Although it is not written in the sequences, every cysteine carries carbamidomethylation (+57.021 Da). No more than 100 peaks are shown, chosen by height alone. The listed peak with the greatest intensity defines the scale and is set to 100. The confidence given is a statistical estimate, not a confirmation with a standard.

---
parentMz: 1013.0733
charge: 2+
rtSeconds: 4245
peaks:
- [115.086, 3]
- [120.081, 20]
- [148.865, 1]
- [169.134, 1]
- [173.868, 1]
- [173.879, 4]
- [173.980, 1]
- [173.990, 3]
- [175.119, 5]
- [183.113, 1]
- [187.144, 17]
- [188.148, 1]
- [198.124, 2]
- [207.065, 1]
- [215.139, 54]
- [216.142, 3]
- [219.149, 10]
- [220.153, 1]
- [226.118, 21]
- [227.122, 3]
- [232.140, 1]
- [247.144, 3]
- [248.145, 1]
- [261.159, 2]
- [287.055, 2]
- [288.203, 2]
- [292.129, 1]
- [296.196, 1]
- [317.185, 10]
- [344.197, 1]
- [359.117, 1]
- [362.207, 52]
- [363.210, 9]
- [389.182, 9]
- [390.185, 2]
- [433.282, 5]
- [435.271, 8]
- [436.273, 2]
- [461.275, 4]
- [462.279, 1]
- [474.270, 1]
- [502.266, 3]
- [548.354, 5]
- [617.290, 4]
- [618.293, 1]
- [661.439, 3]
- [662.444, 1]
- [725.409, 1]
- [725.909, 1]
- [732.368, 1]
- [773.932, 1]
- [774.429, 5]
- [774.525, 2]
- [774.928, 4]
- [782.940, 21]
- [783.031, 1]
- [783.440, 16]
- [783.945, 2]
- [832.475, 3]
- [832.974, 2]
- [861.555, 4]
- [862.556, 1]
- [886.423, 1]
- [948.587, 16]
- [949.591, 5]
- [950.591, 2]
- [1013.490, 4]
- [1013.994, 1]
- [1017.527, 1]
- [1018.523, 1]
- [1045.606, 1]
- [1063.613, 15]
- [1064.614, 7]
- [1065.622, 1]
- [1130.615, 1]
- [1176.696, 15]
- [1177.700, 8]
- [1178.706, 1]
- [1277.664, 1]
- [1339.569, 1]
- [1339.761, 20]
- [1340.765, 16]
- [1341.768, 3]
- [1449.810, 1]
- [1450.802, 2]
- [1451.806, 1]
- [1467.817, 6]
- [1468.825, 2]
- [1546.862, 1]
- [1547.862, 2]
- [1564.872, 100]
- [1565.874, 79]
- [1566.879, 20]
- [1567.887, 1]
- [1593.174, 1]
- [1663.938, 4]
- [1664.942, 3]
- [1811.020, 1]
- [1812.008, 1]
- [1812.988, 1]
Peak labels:
- y1, 175.119
- y2, 288.203
- y3, 435.271
- y4, 548.354
- y5, 661.439
- y6, 774.525
- y7, 861.555
- y8, 948.587
- y9, 1063.613
- y10, 1176.696
- y11, 1339.761
- y12, 1467.817
- y13, 1564.872
- y13 2+, 782.940
- y14, 1663.938
- y14 2+, 832.475
- y15, 1811.020
- b2, 215.139
- b3, 362.207
- b4, 461.275
- y9-H2O, 1045.606
- y12-H2O, 1449.810
- y12-NH3, 1450.802
- y12-H2O 2+, 725.409
- y13-H2O, 1546.862
- y13-H2O 2+, 773.932
- y13-NH3 2+, 774.429
- b3-H2O, 344.197
- a2, 187.144
- a4, 433.282
- int(PQ-CO), 198.124
- int(FV-CO), 219.149
- int(PQ), 226.118
- int(FV), 247.144
- int(LF), 261.159
- int(QY), 292.129
- int(PQY), 389.182
- int(PQYL), 502.266
- int(PQYLD), 617.290
- immonium F, 120.081
- a2 iso1, 188.148
- b2 iso1, 216.142
- int(FV-CO) iso1, 220.153
- int(PQ) iso1, 227.122
- int(FV) iso1, 248.145
- b3 iso1, 363.210
- int(PQY) iso1, 390.185
- y3 iso1, 436.273
- b4 iso1, 462.279
- int(PQYLD) iso1, 618.293
- y5 iso1, 662.444
- y12-H2O 2+ iso1, 725.909
- y13-NH3 2+ iso1, 774.928
- y13 2+ iso1, 783.440
- y13 2+ iso2, 783.945
- y14 2+ iso1, 832.974
- y7 iso1, 862.556
- y8 iso1, 949.591
- y8 iso2, 950.591
- y9 iso1, 1064.614
- y9 iso2, 1065.622
- y10 iso1, 1177.700
- y10 iso2, 1178.706
- y11 iso1, 1340.765
- y11 iso2, 1341.768
- y12-NH3 iso1, 1451.806
- y12 iso1, 1468.825
- y13 iso1, 1565.874
- y13 iso2, 1566.879
- y13 iso3, 1567.887
- y14 iso1, 1664.942
- y15 iso1, 1812.008
Top hit: TLFVPQYLDSSLLIFIR
Certainty: 99%
Modifications: none
Chemical formula: C98H153N21O25
Calculated monoisotopic mass: 2024.1346 Da
Share of listed intensity explained: 93%
Backbone bonds with an ion: 15 of 16
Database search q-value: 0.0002
Protein's organism: Brassica napus

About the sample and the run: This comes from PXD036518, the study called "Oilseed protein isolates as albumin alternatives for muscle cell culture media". Experimental condition: organism: Brassica napus; material: rapeseed protein isolate; extract: alkaline extraction, acid precipitation, soluble at pH 7.2, ultrafiltration 3 kDa. Protein cleavage by trypsin. Instrument = Orbitrap Exploris 480; fragmentation = HCD.